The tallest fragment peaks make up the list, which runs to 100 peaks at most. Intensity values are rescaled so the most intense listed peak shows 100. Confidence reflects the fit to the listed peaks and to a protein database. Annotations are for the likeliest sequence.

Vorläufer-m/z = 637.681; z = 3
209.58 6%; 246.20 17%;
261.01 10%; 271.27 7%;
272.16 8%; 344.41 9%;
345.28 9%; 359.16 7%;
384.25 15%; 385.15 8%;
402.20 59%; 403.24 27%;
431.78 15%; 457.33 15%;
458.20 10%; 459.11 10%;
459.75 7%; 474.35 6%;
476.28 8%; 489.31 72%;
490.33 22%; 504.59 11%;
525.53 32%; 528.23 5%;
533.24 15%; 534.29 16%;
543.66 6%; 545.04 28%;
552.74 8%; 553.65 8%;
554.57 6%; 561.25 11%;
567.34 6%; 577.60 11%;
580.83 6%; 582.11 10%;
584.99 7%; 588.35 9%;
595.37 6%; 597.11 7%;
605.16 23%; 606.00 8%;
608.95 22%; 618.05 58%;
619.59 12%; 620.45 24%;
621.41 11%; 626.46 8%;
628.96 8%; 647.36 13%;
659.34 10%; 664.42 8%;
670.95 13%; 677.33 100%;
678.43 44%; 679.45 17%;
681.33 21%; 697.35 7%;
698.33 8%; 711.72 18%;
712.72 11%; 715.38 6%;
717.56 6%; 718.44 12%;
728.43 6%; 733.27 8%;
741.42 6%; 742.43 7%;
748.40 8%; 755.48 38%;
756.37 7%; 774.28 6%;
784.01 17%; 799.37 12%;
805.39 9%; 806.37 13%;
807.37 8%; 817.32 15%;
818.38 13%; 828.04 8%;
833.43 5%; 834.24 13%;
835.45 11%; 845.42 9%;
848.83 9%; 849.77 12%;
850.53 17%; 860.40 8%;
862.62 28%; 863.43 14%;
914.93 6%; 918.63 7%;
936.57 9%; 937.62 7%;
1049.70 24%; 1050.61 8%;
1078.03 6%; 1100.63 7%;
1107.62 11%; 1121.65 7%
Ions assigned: y2 246.20, y3 345.28, y4 402.20, y5 489.31, y6 620.45, y7 677.33, y8 748.40, y9 805.39, y10 862.62, y10 2+ 431.78, b3 272.16, b9 936.57, b10 1049.70, b10 2+ 525.53, b13 2+ 618.05, b16 2+ 755.48, b17 2+ 784.01, b18 2+ 833.43, y4-H2O 384.25, y7-H2O 659.34, b9-H2O 918.63, b11-H2O 2+ 545.04, y5 M+1 490.33, y6 M+1 621.41, y7 M+1 678.43, y10 M+1 863.43, b9 M+1 937.62, b10 M+1 1050.61
Candidate: TIGPVHFIAIGGAGMSGVAR [99%]
Modifications: none
Formula: C85H139N25O23S
Calculated mass: 1910.0196 Da
Matched intensity: 49%
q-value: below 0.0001
Protein: UDP-N-acetylmuramate--L-alanine ligase (murC, U1GH24)
Protein positions: 14-33
Taxon: Cutibacterium granulosum
Residues whose order the peaks leave open: T1-G3, P4-A9, A19-R20

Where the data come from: The biological source of the sample is Cutibacterium granulosum DSM 20700. Proteolysis: trypsin. Instrument: Orbitrap Fusion Lumos (fragmentation by CID). Fragment masses are of low resolution, good to about 0.5 m/z.